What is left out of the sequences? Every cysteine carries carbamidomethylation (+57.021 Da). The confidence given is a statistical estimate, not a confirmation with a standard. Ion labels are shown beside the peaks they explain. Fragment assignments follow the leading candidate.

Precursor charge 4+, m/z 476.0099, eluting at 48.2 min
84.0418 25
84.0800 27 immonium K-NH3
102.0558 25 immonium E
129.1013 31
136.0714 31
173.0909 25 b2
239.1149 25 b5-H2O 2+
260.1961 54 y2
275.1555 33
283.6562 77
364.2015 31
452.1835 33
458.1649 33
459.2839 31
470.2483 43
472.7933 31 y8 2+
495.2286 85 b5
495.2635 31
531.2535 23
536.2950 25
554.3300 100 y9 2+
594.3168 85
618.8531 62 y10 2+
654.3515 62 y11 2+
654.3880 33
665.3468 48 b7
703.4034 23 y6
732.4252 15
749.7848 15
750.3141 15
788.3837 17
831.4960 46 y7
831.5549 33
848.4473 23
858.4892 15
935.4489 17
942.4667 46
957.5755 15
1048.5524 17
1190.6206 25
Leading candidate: ATHQGVAEYLKENSIKL
Posterior probability: 0.99
PTMs: none | Bond coverage: 9 of 16 | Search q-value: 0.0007

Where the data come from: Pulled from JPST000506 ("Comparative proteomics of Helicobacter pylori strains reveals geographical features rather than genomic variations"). Sample details: organism: Helicobacter pylori. For digestion, trypsin was used.